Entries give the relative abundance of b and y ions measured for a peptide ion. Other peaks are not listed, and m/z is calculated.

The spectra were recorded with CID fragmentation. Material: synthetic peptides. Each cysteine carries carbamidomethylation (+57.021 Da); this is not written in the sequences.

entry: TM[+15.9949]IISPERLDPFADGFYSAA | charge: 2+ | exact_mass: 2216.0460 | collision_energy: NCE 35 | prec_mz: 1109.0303
362.174:5 = b3
411.187:6 = y4
475.258:7 = b4
558.256:2 = y5
562.291:5 = b5
615.277:5 = y6
635.329:5 = b11^2
659.343:2 = b6
715.341:2 = y13^2
730.304:7 = y7
744.382:3 = b13^2
788.386:1 = b7
801.341:9 = y8
801.895:4 = b14^2
828.389:3 = y15^2
830.406:7 = b15^2
871.905:7 = y16^2
903.940:40 = b16^2
944.487:11 = b8
948.410:11 = y9
984.989:7 = y18^2
985.472:74 = b17^2
1028.988:57 = b18^2
1045.463:85 = y10
1057.571:24 = b9
1058.506:11 = y19^2
1064.506:99 = b19^2
1160.490:12 = y11
1172.598:100 = b10
1269.651:2 = b11
1273.573:4 = y12
1416.719:24 = b12
1429.675:4 = y13
1487.756:38 = b13
1558.717:2 = y14
1602.783:26 = b14
1655.770:19 = y15
1659.805:5 = b15
1742.802:26 = y16
1806.873:20 = b16
1855.886:3 = y17
1968.970:1 = y18
1969.936:3 = b17
$$$$

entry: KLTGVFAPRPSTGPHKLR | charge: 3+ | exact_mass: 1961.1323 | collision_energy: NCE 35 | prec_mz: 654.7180
242.186:3 = b2
250.166:1 = b5^2
277.182:1 = y4^2
288.203:1 = y2
343.234:1 = b3
359.218:1 = b7^2
400.255:1 = b4
407.745:1 = b8^2
416.298:1 = y3
448.259:1 = y8^2
485.795:3 = b9^2
496.785:2 = y9^2
499.324:4 = b5
534.322:1 = b10^2
574.836:6 = y10^2
623.362:11 = y11^2
628.362:3 = b12^2
646.392:5 = b6
707.431:1 = y6
717.429:3 = b7
732.415:42 = y13^2
773.928:1 = b15^2
781.949:10 = y14^2
808.479:5 = y7
810.460:26 = y15^2
814.482:1 = b8
837.976:1 = b16^2
860.984:100 = y16^2
894.518:4 = b17^2
895.511:3 = y8
917.526:68 = y17^2
970.583:1 = b9
992.564:3 = y9
1312.737:1 = b13
1463.823:1 = y13
$$$$

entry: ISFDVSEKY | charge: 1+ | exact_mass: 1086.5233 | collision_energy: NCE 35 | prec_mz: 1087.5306
310.176:9 = y2
348.192:1 = b3
439.219:13 = y3
463.219:37 = b4
526.251:100 = y4
562.287:40 = b5
625.319:90 = y5
649.319:14 = b6
740.346:32 = y6
778.362:73 = b7
887.415:47 = y7
906.457:69 = b8
974.447:22 = y8
$$$$

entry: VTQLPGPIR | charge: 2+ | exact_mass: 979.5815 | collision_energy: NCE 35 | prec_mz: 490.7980
175.119:1 = y1
201.123:3 = b2
270.169:5 = y5^2
288.203:1 = y2
326.711:1 = y6^2
329.182:17 = b3
385.256:1 = y3
390.740:16 = y7^2
441.264:7 = y8^2
442.266:50 = b4
442.277:50 = y4
539.319:100 = b5
539.330:100 = y5
596.340:1 = b6
652.414:17 = y6
693.393:1 = b7
780.473:14 = y7
806.477:2 = b8
881.520:1 = y8
$$$$

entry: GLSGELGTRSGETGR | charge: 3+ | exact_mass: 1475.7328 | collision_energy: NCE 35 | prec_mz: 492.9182
167.098:1 = y3^2
171.113:6 = b2
175.119:1 = y1
232.140:1 = y2
258.145:2 = b3
260.130:1 = y5^2
303.646:1 = y6^2
315.166:1 = b4
333.188:2 = y3
381.696:2 = y7^2
432.220:3 = y8^2
436.235:31 = b9^2
444.209:2 = b5
460.731:23 = y9^2
462.231:3 = y4
479.751:6 = b10^2
508.262:2 = b11^2
517.273:14 = y10^2
519.252:4 = y5
557.293:4 = b6
572.783:3 = b12^2
581.794:4 = y11^2
606.284:14 = y6
610.305:14 = y12^2
614.314:1 = b7
623.307:1 = b13^2
653.821:100 = y13^2
710.363:1 = y14^2
715.362:1 = b8
871.463:1 = b9
958.495:1 = b10
1015.517:1 = b11
1162.581:1 = y11
$$$$

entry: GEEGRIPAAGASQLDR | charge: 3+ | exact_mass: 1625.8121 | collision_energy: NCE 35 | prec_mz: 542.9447
175.119:4 = y1
187.071:13 = b2
202.119:1 = y3^2
265.122:1 = b5^2
266.148:1 = y4^2
290.146:19 = y2
309.664:20 = y5^2
316.114:4 = b3
321.664:2 = b6^2
345.182:6 = y6^2
370.190:11 = b7^2
373.693:15 = y7^2
403.230:38 = y3
405.709:15 = b8^2
409.212:23 = y8^2
441.227:87 = b9^2
444.730:2 = y9^2
469.738:31 = b10^2
493.257:37 = y10^2
505.257:100 = b11^2
531.289:74 = y4
548.773:4 = b12^2
612.802:48 = b13^2
618.321:68 = y5
627.849:3 = y12^2
642.321:17 = b6
656.360:31 = y13^2
669.344:51 = b14^2
689.358:20 = y6
720.881:98 = y14^2
726.857:23 = b15^2
739.373:1 = b7
746.379:34 = y7
785.403:1 = y15^2
810.410:18 = b8
817.416:10 = y8
881.448:21 = b9
888.453:4 = y9
938.469:8 = b10
985.506:1 = y10
1009.506:5 = b11
1096.538:2 = b12
1098.590:1 = y11
1224.597:1 = b13
$$$$

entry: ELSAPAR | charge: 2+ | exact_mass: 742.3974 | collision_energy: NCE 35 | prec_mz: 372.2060
175.119:2 = y1
207.627:1 = y4^2
243.134:5 = b2
246.156:2 = y2
251.143:12 = y5^2
307.685:1 = y6^2
330.166:1 = b3
343.209:100 = y3
401.203:1 = b4
414.246:7 = y4
498.256:1 = b5
501.278:18 = y5
569.293:1 = b6
614.362:1 = y6
$$$$

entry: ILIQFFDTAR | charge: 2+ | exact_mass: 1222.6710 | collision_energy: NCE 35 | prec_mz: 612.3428
175.119:2 = y1
227.175:38 = b2
246.156:3 = y2
305.153:1 = y5^2
340.259:16 = b3
347.204:32 = y3
378.687:1 = y6^2
442.717:5 = y7^2
462.231:26 = y4
468.318:15 = b4
499.259:88 = y8^2
555.801:10 = y9^2
609.299:1 = y5
615.386:1 = b5
756.367:100 = y6
762.455:10 = b6
877.482:7 = b7
884.426:84 = y7
978.529:2 = b8
997.510:72 = y8
1049.567:3 = b9
1110.594:5 = y9
$$$$

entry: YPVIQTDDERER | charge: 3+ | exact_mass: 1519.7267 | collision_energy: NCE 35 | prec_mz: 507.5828
175.119:1 = y1
230.635:2 = y3^2
261.123:6 = b2
295.156:37 = y4^2
304.162:1 = y2
352.670:10 = y5^2
360.192:4 = b3
410.183:1 = y6^2
460.263:1 = y3
460.707:4 = y7^2
473.276:2 = b4
524.736:11 = y8^2
581.278:53 = y9^2
589.305:1 = y4
601.334:1 = b5
609.293:1 = b10^2
630.813:100 = y10^2
673.815:2 = b11^2
679.339:51 = y11^2
702.382:1 = b6
704.332:1 = y5
817.409:2 = b7
819.359:1 = y6
920.407:1 = y7
932.436:10 = b8
1048.465:1 = y8
1061.479:1 = b9
$$$$

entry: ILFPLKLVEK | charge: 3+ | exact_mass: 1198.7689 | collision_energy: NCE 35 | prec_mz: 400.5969
147.113:1 = y1
188.116:1 = y3^2
227.175:9 = b2
244.658:1 = y4^2
276.155:1 = y2
308.705:1 = y5^2
356.741:1 = b6^2
365.247:1 = y6^2
374.244:1 = b3
375.224:1 = y3
413.773:9 = y7^2
462.818:1 = b8^2
471.297:1 = b4
487.308:100 = y8^2
527.339:1 = b9^2
543.850:19 = y9^2
584.381:1 = b5
616.403:1 = y5
712.476:1 = b6
729.487:1 = y6
825.560:1 = b7
826.540:1 = y7
924.628:1 = b8
$$$$